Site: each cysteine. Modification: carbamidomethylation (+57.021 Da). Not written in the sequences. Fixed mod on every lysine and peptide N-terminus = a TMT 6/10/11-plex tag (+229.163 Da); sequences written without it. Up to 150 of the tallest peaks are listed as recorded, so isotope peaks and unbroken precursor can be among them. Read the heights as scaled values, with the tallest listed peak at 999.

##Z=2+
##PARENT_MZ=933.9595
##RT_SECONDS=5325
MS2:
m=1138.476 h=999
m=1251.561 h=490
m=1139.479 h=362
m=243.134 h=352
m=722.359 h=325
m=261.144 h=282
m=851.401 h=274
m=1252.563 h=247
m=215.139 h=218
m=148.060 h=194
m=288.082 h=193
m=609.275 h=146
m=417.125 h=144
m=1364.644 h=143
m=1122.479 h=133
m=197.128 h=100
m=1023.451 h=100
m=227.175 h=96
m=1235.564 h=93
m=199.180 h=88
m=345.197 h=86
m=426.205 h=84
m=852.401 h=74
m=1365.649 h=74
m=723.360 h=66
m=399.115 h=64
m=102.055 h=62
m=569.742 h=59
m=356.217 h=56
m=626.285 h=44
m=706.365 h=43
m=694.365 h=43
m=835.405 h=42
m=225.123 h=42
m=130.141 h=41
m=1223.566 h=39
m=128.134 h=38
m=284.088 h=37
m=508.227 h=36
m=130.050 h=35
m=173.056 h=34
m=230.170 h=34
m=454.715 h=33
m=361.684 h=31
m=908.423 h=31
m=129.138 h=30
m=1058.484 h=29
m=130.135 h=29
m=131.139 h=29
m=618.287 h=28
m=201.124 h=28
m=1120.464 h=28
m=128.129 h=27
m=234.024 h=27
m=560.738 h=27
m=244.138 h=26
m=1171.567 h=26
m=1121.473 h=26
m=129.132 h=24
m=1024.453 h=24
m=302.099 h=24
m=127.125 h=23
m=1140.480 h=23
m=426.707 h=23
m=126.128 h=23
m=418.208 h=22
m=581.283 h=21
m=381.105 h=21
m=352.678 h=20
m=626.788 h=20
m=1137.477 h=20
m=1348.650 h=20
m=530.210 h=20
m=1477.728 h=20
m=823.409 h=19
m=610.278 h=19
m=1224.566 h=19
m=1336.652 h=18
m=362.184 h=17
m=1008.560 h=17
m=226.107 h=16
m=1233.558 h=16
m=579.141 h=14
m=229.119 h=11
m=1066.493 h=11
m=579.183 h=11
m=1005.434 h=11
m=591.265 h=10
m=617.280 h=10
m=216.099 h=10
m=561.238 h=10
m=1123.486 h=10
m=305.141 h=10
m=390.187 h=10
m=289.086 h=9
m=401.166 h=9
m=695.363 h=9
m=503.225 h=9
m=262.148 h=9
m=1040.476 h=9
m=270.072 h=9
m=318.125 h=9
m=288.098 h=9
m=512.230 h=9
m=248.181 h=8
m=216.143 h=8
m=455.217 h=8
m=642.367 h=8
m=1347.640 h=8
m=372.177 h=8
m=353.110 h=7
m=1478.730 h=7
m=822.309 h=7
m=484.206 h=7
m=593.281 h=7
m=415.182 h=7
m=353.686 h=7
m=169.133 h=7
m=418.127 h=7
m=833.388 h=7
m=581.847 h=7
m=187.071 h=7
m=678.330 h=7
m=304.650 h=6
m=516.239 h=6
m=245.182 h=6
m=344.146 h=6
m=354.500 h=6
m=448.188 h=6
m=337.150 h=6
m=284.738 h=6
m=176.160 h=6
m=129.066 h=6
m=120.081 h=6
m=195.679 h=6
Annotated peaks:
148.060	y(1)
261.144	y(2)
390.187	y(3)
345.197	b(1)
508.227	b(2)
609.275	b(3)
722.359	b(4)
851.401	b(5)
908.423	b(6)
1023.451	b(7)
1138.476	b(8)
1251.561	b(9)
1364.644	b(10)
1477.728	b(11)
130.050	y(1)-18
243.134	y(2)-18
372.177	y(3)-18
591.265	b(3)-18
833.388	b(5)-18
1005.434	b(7)-18
1120.464	b(8)-18
1233.558	b(9)-18
581.283	a(3)
694.365	a(4)
823.409	a(5)
1223.566	a(9)
1336.652	a(10)
173.056	GD internal
187.071	EG internal
197.128	TL-18 internal
199.180	LI-28 internal
201.124	DL-28 internal
215.139	TL internal
227.175	LI internal
229.119	DL internal
284.088	EGD-18 internal
288.082	GDD internal
302.099	EGD internal
344.146	DDL internal
356.217	ILE internal
401.166	GDDL internal
415.182	LEGD internal
417.125	EGDD internal
102.055	imm. E
230.170	cleaved tag
126.128	tag reporter
127.125	tag reporter
128.129	tag reporter
128.134	tag reporter
129.132	tag reporter
129.138	tag reporter
130.135	tag reporter
130.141	tag reporter
131.139	tag reporter
216.143	TL internal 13C
244.138	y(2)-18 13C
262.148	y(2) 13C
289.086	GDD internal 13C
418.127	EGDD internal 13C
610.278	b(3) 13C
695.363	a(4) 13C
723.360	b(4) 13C
852.401	b(5) 13C
1024.453	b(7) 13C
1121.473	b(8)-18 13C
1139.479	b(8) 13C
1140.480	b(8) 13C2
1224.566	a(9) 13C
1252.563	b(9) 13C
1365.649	b(10) 13C
1478.730	b(11) 13C
Peptide call: DM[Dioxidation]TLEGDDLILEIE [90%]
Mods: dioxidation on M2
Calculated mass: 1865.9019 Da
Share of listed intensity explained: 82%
Stretches of unproven order: none

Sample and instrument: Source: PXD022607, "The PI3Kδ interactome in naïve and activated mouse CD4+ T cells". Sample source (organism): Mus musculus. Sample details: material: CD4+ T cell blasts; extract: streptavidin affinity purification; mixed: p110δ-AviTag vs control pull-down, unstimulated vs TCR-stimulated. For digestion, trypsin was used. Instrument: Q Exactive Plus, HCD.